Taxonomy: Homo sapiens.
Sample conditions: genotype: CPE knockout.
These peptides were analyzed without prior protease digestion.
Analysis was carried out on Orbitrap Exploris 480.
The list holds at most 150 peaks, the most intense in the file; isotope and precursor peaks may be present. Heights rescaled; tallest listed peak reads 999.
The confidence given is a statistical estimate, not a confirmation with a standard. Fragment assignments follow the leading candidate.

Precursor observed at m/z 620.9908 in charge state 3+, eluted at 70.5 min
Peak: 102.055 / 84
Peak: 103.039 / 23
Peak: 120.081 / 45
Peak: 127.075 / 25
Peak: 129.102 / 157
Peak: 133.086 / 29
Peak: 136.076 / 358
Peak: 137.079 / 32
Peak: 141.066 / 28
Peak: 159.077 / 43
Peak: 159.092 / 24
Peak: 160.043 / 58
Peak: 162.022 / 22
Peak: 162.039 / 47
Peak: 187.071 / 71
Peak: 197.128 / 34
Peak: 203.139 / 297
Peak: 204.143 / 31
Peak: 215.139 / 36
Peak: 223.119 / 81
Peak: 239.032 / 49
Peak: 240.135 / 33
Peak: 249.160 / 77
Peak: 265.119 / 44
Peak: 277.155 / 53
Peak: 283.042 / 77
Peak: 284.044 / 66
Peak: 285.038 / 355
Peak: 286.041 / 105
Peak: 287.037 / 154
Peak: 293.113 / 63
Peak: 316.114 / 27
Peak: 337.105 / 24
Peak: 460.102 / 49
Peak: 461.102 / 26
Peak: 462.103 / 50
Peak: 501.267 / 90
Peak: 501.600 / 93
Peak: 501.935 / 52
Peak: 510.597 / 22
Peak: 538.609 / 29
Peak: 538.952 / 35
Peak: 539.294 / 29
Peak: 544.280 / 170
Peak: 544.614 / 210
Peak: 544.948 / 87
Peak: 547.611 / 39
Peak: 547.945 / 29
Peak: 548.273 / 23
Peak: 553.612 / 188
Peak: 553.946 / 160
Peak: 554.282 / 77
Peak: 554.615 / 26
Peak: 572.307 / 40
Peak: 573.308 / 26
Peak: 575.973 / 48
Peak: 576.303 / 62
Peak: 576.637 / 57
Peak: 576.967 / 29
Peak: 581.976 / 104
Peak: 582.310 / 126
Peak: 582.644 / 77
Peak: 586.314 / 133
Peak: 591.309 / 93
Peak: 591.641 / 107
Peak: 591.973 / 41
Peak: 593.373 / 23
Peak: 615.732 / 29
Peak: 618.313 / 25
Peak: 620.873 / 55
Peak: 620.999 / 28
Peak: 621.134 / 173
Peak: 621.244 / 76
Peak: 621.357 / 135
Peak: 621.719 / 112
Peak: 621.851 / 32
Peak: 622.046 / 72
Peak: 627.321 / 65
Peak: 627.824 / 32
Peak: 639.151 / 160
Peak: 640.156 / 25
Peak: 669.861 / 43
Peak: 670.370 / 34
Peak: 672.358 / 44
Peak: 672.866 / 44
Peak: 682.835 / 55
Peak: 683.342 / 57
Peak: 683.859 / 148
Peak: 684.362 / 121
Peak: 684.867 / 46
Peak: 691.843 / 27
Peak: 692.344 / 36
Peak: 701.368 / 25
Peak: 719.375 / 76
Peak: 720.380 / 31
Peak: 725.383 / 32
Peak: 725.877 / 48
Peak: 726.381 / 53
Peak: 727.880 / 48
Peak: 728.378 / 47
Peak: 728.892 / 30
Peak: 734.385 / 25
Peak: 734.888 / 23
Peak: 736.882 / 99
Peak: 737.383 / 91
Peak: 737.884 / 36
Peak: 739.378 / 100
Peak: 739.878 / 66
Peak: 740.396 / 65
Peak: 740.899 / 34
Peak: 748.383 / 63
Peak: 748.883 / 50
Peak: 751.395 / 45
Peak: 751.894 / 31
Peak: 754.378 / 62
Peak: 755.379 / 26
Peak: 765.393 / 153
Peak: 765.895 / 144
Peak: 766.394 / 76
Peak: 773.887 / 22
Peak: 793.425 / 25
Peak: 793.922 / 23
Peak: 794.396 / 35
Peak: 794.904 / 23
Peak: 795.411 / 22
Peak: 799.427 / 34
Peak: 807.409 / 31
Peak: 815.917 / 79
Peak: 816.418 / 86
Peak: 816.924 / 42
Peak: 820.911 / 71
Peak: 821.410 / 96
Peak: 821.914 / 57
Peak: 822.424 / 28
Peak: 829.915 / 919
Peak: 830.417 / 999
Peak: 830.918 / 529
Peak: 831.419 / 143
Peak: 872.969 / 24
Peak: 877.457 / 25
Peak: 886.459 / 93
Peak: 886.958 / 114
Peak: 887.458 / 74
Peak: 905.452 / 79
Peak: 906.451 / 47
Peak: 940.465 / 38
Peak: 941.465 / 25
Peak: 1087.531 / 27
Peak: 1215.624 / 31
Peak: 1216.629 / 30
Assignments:
* 102.055 = immonium E
* 120.081 = immonium F
* 136.076 = immonium Y
* 137.079 = immonium Y isotope
* 159.077 = a2
* 159.092 = immonium W
* 187.071 = b2
* 203.139 = y2
* 204.143 = y2 isotope
* 316.114 = b3
* 501.267 = internal-DEKK
* 572.307 = b5
* 573.308 = b5 isotope
* 618.313 = b10-18^2+
* 627.321 = b10^2+
* 627.824 = b10^2+ isotope
* 683.859 = b11^2+
* 684.362 = b11^2+ isotope
* 684.867 = b11^2+ 2nd isotope
* 701.368 = b6-18
* 719.375 = b6
* 720.380 = b6 isotope
* 765.393 = b12^2+
* 765.895 = b12^2+ isotope
* 766.394 = b12^2+ 2nd isotope
* 820.911 = b13-18^2+
* 821.410 = b13-17^2+
* 821.914 = b13-17^2+ isotope
* 829.915 = b13^2+
* 830.417 = b13^2+ isotope
* 830.918 = b13^2+ 2nd isotope
* 831.419 = b13^2+ 3rd isotope
* 877.457 = b14-18^2+
* 886.459 = b14^2+
* 886.958 = y14-17^2+
* 887.458 = y14-17^2+ isotope
* 905.452 = b7
* 906.451 = b7 isotope
Best hit: ADEKKFWGKYLYEIA
Chance of being right: 99%
Also possible: none
Theoretical neutral mass: 1859.9458 Da; Precursor mass error: +2.6 ppm; Intensity explained: 44%; Protein's organism: Bos taurus; Measured neutral mass: 1859.951 Da; Order taken from the database: A1-D2, G8-Y10